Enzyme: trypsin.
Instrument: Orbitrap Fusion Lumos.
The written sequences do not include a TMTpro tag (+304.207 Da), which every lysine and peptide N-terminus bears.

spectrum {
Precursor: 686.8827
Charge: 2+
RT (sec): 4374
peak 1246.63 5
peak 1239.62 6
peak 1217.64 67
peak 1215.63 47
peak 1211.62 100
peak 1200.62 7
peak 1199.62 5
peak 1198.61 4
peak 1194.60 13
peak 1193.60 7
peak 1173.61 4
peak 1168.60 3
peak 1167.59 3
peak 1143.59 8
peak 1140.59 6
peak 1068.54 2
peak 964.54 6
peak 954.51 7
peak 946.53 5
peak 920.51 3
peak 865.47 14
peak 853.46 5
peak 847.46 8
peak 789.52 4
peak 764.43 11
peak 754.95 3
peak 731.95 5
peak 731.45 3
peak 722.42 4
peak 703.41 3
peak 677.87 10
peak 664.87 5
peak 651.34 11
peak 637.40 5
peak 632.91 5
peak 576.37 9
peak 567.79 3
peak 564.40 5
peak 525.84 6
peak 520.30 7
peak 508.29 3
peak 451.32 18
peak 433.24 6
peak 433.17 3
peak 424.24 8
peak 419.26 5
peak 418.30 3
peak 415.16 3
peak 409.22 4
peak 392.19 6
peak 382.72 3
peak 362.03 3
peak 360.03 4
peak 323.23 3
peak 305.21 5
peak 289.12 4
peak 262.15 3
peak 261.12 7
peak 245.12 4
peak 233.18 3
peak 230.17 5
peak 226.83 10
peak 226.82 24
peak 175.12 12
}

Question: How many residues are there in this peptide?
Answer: It contains 9 residues.

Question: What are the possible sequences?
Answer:
* NTMLTVFSR | secure, 99%

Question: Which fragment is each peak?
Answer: y1+ (175.12), y2+ (262.15), y3+ (409.22), y4+ (508.29), y6+ (722.42), y7+ (853.46), y8+ (954.51), b1+ (419.26), b2+ (520.30), b3+ (651.34), b4+ (764.43), b5+ (865.47), b6+ (964.54), y2-NH3+ (245.12), y3-NH3+ (392.19), b5-H2O+ (847.46), b6-H2O+ (946.53), precursor-H2O++ (677.87), intact tag (305.21)

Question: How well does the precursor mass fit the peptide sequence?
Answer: From the calculated m/z, 686.8825, an error of +0.2 ppm follows.

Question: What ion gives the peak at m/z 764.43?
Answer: Peak m/z 764.43 -> b4+: the first 4 residues (NTML), charge 1+.

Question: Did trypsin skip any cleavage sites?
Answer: Zero missed sites.

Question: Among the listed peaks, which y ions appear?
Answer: y1, y2, y3, y4, y6, y7 and y8.